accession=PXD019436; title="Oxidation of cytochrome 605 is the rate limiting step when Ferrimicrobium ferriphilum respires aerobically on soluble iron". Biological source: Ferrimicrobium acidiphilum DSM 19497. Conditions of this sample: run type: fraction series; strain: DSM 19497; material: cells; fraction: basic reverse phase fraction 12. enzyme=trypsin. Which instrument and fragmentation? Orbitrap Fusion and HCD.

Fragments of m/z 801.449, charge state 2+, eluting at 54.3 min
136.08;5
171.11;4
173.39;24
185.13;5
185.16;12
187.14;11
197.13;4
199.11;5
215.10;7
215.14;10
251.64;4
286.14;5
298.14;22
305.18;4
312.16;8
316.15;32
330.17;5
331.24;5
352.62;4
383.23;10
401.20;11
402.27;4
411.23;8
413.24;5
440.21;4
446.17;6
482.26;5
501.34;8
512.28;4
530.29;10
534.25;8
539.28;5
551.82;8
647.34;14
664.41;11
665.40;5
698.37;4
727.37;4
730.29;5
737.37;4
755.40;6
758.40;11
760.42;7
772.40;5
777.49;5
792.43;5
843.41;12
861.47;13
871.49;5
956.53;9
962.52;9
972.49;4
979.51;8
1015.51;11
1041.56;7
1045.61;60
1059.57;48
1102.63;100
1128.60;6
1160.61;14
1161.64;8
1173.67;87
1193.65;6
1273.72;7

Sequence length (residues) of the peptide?
The peptide is 16 residues long.

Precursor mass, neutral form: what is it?
By the relation M = (m/z − 1.00728) × 2, M is 1600.883 Da.

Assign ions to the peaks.
ion	m/z
imm Y	136.08
int. VA	171.11
int. TI-CO	187.14
int. TI-H2O	197.13
b2+	215.10
int. TI	215.14
b3-H2O+	298.14
int. DTI-H2O	312.16
b3+	316.15
int. DTI	330.17
y3+	331.24
int. DTIA	401.20
y4+	402.27
b4-H2O+	411.23
b5-H2O+	482.26
y5+	501.34
b6-H2O+	539.28
y11++	551.82
y6+	664.41
y7+	777.49
y10+	1045.61
y11+	1102.63
y12+	1173.67

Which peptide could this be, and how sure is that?
- VDTIAGPGNLYVALAK (99%)
Likely co-fragmented peptide: LATSSAALQDGLLTPTTIINDTGK, charge 3, m/z 801.10; its peaks: b2+ 185.13, y3+ 305.18, y5+ 534.25, y6+ 647.34, y7+ 760.42, y8+ 861.47, y9+ 962.52, b11+ 1015.51, y10+ 1059.57